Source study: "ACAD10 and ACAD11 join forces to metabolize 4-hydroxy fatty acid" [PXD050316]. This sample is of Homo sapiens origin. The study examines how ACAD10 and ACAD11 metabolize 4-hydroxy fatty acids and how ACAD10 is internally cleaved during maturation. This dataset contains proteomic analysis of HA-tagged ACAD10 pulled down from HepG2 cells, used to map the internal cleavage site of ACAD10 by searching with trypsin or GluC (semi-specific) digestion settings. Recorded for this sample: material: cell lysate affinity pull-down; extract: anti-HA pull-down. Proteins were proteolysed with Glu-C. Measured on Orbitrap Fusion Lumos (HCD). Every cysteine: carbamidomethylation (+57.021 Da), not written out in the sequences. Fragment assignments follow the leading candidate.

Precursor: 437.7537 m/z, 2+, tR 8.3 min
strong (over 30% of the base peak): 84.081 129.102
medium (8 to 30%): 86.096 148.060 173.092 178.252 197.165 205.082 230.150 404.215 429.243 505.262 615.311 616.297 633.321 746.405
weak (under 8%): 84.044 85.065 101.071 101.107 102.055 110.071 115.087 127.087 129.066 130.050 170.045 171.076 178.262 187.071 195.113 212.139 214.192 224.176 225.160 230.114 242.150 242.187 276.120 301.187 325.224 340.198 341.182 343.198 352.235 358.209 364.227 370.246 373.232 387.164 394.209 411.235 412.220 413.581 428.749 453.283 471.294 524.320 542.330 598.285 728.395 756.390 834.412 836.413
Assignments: 148.06 (y1 +E), 205.08 (y2 +G), 276.12 (y3 +A), 404.22 (y4 +K), 505.26 (y5 +T), 633.32 (y6 +Q), 746.41 (y7 +I), 242.19 (b2 +KI), 370.25 (b3 +Q), 471.29 (b4 +T), 364.23 (b7(2+) +KAG), 130.05 (y1-H2O), 187.07 (y2-H2O), 615.31 (y6-H2O), 616.30 (y6-NH3), 728.40 (y7-H2O), 224.18 (b2-H2O), 225.16 (b2-NH3), 352.24 (b3-H2O), 453.28 (b4-H2O), 101.11 (a1), 214.19 (a2), 428.75 (precursor-H2O(2+)), 429.24 (precursor-NH3(2+)), 301.19 (internal TKA), 340.20 (internal QTK-H2O), 343.20 (internal IQT), 358.21 (internal QTK), 84.04 (Imm-E-H2O), 84.08 (Imm-K-NH3), 86.10 (Imm-L/I), 101.07 (Imm-Q), 102.06 (Imm-E)
Best hit: KIQTKAGE 0.99
Modified residues: none; Formula: C37H67N11O13; Error: +1.0 ppm; Share of listed intensity explained: 55%; Cleavages seen: 7 of 7; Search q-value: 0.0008; From protein: Large ribosomal subunit protein bL9m (MRPL9, Q9BYD2); Precursor neutral mass: 873.493 Da; Order not fixed by the main ion series: none